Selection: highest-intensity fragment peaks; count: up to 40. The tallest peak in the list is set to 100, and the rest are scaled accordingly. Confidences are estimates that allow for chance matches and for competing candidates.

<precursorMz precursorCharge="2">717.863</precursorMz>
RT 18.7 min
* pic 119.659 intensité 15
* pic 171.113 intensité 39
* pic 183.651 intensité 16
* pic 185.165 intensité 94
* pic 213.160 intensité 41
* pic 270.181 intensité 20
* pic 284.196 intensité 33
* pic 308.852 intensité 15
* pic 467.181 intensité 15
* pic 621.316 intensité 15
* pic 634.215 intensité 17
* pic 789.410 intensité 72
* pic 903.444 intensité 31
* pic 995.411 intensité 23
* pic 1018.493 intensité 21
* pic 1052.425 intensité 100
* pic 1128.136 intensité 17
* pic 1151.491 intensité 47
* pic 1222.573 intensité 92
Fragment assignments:
internal IG: 171.113
a(2): 185.165
b(2): 213.160
b(3): 270.181
y(6): 621.316
y(8): 789.410
y(9): 903.444
y(10): 1018.493
y(12): 1222.573
Proposed sequence: VIGFDNPANSSVSK [probable, 90%]
Matched intensity: 59% | Bonds covered: 6 of 13 | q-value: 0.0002 | From protein: Aspartate carbamoyltransferase (pyrB, A0A4P9C8L9) | Position in protein: 70-83 | Organism: Eubacterium maltosivorans | Measured neutral mass: 1433.711 Da

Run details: Taxonomy: Eubacterium maltosivorans. For digestion, trypsin was used. Which instrument and fragmentation? Orbitrap Exploris 480 and HCD.